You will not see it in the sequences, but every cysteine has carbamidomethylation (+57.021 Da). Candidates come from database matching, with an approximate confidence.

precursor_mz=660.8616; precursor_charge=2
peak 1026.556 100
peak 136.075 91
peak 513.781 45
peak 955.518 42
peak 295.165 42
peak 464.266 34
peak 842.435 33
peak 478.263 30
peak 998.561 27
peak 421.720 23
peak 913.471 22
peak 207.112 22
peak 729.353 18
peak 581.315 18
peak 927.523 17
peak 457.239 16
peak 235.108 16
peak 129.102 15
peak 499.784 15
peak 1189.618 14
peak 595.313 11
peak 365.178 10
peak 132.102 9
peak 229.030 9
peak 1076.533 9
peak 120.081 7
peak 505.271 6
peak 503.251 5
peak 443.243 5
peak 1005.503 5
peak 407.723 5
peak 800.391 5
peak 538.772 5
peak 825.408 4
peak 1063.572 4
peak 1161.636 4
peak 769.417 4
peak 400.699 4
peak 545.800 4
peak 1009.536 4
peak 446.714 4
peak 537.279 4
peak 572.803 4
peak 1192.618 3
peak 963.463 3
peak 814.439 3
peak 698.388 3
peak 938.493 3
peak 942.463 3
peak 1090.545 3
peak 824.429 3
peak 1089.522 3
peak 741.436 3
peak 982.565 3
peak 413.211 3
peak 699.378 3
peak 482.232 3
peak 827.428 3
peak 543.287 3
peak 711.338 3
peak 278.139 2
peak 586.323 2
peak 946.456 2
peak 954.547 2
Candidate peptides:
1) KEERADLIAYL, confident, 99%
Formula: C59H97N15O19
Precursor mass error: +0.1 ppm
Explained intensity: 71%
Bonds covered: 8 of 10
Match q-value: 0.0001
Taxon: Homo sapiens
Order taken from the database: E3-R4, A5-D6
Interpreted peaks: y1 at 132.10, imm. Y at 136.08, internal AY-CO at 207.11, internal AY at 235.11, y2 at 295.17, b6^2 at 365.18, b7-NH3^2 at 413.21, b7^2 at 421.72, b8^2 at 478.26, b9-NH3^2 at 505.27, b9^2 at 513.78, b4 at 543.29, b10^2 at 595.31, b6-H2O at 711.34, b6 at 729.35, a7 at 814.44, b7-H2O at 824.43, b7-NH3 at 825.41, b7 at 842.44, a8 at 927.52, b8-NH3 at 938.49, b8 at 955.52, a9 at 998.56, b9-NH3 at 1009.54, b9 at 1026.56, y9 at 1063.57, b10 at 1189.62, y10 at 1192.62

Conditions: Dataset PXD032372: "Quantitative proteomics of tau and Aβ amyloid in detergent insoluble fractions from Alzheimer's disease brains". Sample origin: Homo sapiens. Sample conditions: material: frontal cortex; clinical group: Alzheimer's disease. Protease: Lys-N. Instrument: Orbitrap Eclipse; fragmentation: HCD.